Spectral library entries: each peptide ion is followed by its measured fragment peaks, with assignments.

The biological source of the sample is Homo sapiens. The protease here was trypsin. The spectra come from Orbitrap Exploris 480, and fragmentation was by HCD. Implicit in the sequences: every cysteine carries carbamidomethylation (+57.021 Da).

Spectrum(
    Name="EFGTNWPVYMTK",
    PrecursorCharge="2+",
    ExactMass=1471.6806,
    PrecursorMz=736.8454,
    ms2=[(924.4648, 999, "y7"), (249.1234, 962, "a2"), (762.7289, 797), (1196.5787, 765, "y10"), (762.3942, 710), (542.2650, 643, "y4"), (1038.5096, 540, "y8"), (1143.0938, 523), (379.2015, 472, "y3"), (200.1030, 426), (763.0637, 407), (248.1609, 371, "y2"), (259.1080, 356, "b2-18"), (399.1663, 343), (231.1129, 321), (717.2969, 319, "b6-18"), (147.1126, 268, "y1"), (719.3292, 251), (513.2087, 241), (360.1926, 239, "int. PVY"), (120.0809, 237, "imm. F"), (417.1762, 226, "b4-18"), (131.0816, 216), (1139.5533, 202, "y9"), (491.2301, 191, "int. PVYM"), (183.0758, 185), (159.0920, 180, "imm. W"), (277.1181, 172, "b2"), (904.9819, 158), (531.2195, 153, "b5-18"), (641.3298, 141, "y5"), (255.1092, 139), (175.1191, 130), (811.9380, 129), (301.1297, 126, "int. NW"), (514.1987, 122), (273.1249, 121), (1002.5192, 118), (720.3726, 116, "y6-18"), (288.1346, 114)]
)
Estimated probability: 99%

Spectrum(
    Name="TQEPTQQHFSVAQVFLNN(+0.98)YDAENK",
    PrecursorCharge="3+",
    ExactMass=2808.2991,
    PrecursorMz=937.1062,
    ms2=[(230.1131, 999, "b2"), (968.3958, 860, "y8"), (1228.5453, 791, "y10"), (739.3301, 615, "y6"), (1081.4821, 614, "y9"), (359.1551, 611, "b3"), (854.3514, 521, "y7"), (903.4654, 475), (741.8492, 386, "b13^2"), (1226.0859, 337, "y21^2"), (791.3815, 329, "b14^2"), (119.0817, 313), (1223.5917, 285), (576.2653, 283, "y5"), (1282.0970, 262, "y22-17^2"), (261.1572, 243, "y2"), (461.2362, 231, "y4"), (1327.6331, 222, "y11"), (1291.0990, 214), (1124.5425, 209), (1354.6567, 195, "b12"), (996.4818, 184), (202.0834, 174), (331.1220, 173), (677.8265, 170, "b12^2"), (147.1135, 170, "y1"), (1098.5087, 167), (200.1032, 166, "int. AQ"), (787.4086, 162), (227.6732, 162), (931.4570, 159), (1283.5952, 157, "b11"), (1064.5096, 155), (562.7756, 154), (1482.7224, 153, "b13"), (120.0811, 153, "imm. F"), (686.3392, 153), (925.4357, 148), (1217.5778, 147, "y21-17^2"), (1125.5289, 145)]
)
Estimated probability: 95%